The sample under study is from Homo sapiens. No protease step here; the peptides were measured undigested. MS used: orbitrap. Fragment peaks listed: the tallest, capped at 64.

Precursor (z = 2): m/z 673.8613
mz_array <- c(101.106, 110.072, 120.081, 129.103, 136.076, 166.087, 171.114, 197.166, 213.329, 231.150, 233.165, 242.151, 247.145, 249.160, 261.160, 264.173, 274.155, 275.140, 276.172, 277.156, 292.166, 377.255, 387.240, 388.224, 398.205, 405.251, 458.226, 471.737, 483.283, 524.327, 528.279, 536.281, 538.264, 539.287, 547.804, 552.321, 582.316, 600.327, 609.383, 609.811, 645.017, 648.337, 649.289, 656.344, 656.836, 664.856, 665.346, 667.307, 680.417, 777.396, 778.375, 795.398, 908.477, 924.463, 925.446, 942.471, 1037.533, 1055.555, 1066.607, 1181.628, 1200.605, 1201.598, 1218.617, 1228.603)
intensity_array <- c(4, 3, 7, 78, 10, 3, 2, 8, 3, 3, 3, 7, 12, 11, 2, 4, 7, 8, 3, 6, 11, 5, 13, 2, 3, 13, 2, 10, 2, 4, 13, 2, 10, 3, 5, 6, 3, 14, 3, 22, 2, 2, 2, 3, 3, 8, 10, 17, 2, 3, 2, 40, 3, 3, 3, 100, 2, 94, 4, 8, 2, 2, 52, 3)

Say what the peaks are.
166.087	y1 +F
538.264	y4 +RES
667.307	y5 +E
795.398	y6 +K
398.205	y6++
942.471	y7 +F
471.737	y7++
1055.555	y8 +I
528.279	y8++
1218.617	y9 +Y
609.811	y9++
292.166	b2 +KY
405.251	b3 +I
552.321	b4 +F
680.417	b5 +K
483.283	b7++ +ER
547.804	b8++ +E
1181.628	b9 +S
649.289	y5-H2O
777.396	y6-H2O
778.375	y6-NH3
924.463	y7-H2O
925.446	y7-NH3
1037.533	y8-H2O
1200.605	y9-H2O
1201.598	y9-NH3
274.155	b2-H2O
275.140	b2-NH3
387.240	b3-H2O
388.224	b3-NH3
539.287	b8-NH3++
582.316	b9-H2O++
101.106	a1
264.173	a2
377.255	a3
524.327	a4
664.856	prec-H2O++
665.346	prec-NH3++
233.165	int IF-CO
249.160	int YI-CO
261.160	int IF
276.172	int FK
277.156	int YI
120.081	immonium F
136.076	immonium Y

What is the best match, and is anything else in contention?
KYIFKERESF
Confidence: confident